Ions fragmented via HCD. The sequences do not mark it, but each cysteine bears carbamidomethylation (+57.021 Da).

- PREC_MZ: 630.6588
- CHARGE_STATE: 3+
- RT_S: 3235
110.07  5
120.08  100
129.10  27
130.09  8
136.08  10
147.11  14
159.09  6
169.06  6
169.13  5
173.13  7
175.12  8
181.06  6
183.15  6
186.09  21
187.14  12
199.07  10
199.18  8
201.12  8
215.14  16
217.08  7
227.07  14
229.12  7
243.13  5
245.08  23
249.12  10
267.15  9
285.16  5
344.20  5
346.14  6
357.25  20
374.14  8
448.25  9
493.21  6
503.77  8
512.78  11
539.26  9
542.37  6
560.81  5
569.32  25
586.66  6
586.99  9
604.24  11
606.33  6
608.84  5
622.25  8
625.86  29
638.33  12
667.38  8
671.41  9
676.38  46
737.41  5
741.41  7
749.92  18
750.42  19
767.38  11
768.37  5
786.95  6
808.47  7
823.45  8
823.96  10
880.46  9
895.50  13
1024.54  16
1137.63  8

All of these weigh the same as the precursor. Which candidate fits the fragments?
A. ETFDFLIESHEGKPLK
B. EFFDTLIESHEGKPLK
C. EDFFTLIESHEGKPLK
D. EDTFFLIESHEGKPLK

Option C, EDFFTLIESHEGKPLK.

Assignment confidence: confident
Annotation: Imm-F 120.08, y12^2+ 676.38, y11^2+ 625.86, y1-H2O 129.10, y10^2+ 569.32, b2 245.08, y3 357.25, y13^2+ M+1 750.42, y13^2+ 749.92, int. TL 215.14, y9 1024.54, b2-H2O 227.07, y1 147.11, y8 895.50, int. TL-CO 187.14, y9^2+ 512.78, y14^2+ M+1 823.96, int. FT 249.12, y8^2+ 448.25, y6 671.41, b3-H2O 374.14, y1-NH3 130.09, y12-H2O^2+ 667.38, y9-H2O^2+ 503.77, y14^2+ 823.45, b5-H2O 622.25, y10 1137.63, y7 808.47, y13-NH3^2+ 741.41, a2 217.08, y5 542.37, y10-NH3^2+ 560.81, Imm-H 110.07, int. IE 243.13